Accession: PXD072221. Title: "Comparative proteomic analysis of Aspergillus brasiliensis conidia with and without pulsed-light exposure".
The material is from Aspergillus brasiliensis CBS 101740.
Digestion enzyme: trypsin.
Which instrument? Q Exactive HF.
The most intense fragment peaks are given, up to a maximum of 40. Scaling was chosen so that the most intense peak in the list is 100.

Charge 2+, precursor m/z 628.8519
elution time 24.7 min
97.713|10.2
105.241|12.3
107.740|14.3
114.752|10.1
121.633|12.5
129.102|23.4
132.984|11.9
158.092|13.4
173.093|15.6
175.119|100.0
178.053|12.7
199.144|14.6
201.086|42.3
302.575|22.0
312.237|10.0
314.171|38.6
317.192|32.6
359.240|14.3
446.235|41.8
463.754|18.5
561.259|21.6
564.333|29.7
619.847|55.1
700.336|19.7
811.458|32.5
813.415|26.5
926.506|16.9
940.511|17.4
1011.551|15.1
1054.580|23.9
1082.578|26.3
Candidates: {"EAIILRDEAAR": "99%"}
Modified residues: none
Calculated mass: 1255.6884 Da
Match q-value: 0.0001
From protein: Peptidase M3A/M3B catalytic domain-containing protein (ASPBRDRAFT_54188, A0A1L9UL03)
Residues whose order the peaks leave open: I4-R6
Annotation: 175.12 is y1, 619.85 is precursor-H2O++, 201.09 is b2, 446.24 is y4, 314.17 is b3, 317.19 is y3, 811.46 is b7, 564.33 is y10++, 813.42 is y7-NH3, 1082.58 is b10, 1054.58 is a10, 561.26 is y5, 700.34 is y6-NH3, 463.75 is y8-NH3++, 940.51 is b8, 926.51 is y8-NH3, 173.09 is a2, 1011.55 is b9, 158.09 is y1-NH3